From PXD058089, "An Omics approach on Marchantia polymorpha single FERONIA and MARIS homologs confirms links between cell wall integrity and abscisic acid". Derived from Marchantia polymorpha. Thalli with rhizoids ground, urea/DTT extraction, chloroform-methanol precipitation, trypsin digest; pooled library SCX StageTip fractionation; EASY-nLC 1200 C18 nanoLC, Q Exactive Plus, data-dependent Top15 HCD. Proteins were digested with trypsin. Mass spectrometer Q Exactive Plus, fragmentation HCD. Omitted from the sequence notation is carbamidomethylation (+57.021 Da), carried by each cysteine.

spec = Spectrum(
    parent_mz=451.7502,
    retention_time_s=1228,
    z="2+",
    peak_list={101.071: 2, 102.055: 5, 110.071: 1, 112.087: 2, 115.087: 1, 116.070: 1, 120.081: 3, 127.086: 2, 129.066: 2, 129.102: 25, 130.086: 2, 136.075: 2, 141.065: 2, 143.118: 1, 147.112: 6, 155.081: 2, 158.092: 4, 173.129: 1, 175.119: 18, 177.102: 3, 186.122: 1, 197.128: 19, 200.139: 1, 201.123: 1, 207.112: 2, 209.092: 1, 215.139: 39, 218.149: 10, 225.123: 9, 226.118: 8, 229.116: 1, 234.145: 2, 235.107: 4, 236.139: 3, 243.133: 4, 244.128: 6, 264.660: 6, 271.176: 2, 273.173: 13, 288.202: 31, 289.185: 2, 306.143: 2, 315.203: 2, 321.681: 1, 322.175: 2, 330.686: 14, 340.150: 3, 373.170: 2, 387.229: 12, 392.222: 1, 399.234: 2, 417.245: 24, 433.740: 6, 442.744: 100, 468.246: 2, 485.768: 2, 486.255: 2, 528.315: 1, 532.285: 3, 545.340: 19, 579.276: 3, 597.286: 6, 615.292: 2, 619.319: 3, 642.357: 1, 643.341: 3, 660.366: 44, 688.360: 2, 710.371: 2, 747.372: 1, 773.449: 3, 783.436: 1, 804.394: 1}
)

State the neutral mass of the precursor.
901.486 Da = 2 × (m/z − 1.00728).

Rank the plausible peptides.
1. ELDKELR - near certain, 99%

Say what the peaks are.
a1 102.055
immonium R-NH3 112.087
y1-NH3 158.092
y1 175.119
int LD-CO 201.123
a2 215.139
b2-H2O 225.123
int LD 229.116
b2 243.133
int DK 244.128
y4-NH3(2+) 264.660
y2-NH3 271.176
y4(2+) 273.173
y2 288.202
y5-H2O(2+) 321.681
y5-NH3(2+) 322.175
y5(2+) 330.686
b3-H2O 340.150
int DKE 373.170
y6(2+) 387.229
y3-H2O 399.234
y3 417.245
precursor-H2O(2+) 442.744
b4-H2O 468.246
b4 486.255
y4-NH3 528.315
y4 545.340
b5-H2O 597.286
b5 615.292
y5-H2O 642.357
y5-NH3 643.341
y5 660.366
b6-H2O 710.371
y6 773.449

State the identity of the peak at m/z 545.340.
The peak at m/z 545.340 belongs to y4, i.e. the last 4 residues (KELR), charge 1+.